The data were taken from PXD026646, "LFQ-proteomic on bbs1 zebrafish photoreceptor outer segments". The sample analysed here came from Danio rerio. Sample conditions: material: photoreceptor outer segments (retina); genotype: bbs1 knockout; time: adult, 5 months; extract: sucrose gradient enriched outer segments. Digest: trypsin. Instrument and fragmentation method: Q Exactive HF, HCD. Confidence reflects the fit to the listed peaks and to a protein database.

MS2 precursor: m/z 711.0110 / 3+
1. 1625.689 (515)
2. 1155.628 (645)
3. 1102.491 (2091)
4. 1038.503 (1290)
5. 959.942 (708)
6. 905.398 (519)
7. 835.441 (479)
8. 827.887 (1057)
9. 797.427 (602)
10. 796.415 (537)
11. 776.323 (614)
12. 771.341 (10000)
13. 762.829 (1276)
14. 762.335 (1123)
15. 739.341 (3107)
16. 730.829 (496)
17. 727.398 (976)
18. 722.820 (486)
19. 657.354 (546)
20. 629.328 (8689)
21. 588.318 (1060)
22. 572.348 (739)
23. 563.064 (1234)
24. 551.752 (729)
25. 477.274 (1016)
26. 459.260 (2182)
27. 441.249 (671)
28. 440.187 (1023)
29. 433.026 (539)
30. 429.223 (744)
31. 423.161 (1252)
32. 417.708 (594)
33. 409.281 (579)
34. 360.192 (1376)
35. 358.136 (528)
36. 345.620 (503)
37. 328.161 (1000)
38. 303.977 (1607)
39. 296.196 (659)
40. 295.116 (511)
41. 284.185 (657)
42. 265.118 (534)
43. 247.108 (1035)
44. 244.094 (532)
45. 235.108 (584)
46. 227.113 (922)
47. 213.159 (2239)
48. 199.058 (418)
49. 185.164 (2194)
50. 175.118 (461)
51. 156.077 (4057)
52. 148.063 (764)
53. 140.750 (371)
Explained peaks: 175.12 is y1+ +R, 776.32 is y6+, 1102.49 is y10+, 551.75 is y10++, 722.82 is y14++, 771.34 is y15++ +P, 827.89 is y16++ +I, 959.94 is y18++ +YT, 213.16 is b2+ +VL, 477.27 is b4+ +YT, 1038.50 is y10-CH4SO+, 739.34 is y15-CH4SO++, 762.34 is y15-H2O++, 762.83 is y15-NH3++, 459.26 is b4-H2O+, 572.35 is b5-H2O+, 185.16 is a2+, 440.19 is int(PNGGN)
Candidate: VLYTIPNGGNPTGASM[Oxidation]THER
Assignment confidence: 90%
Modifications: oxidation on M16
Elemental formula: C90H143N27O31S
Calculated monoisotopic mass: 2130.0164 Da
Precursor error: -2.5 ppm
Matched intensity: 47%
Bond coverage: 7 of 19
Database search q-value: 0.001
Species: Danio rerio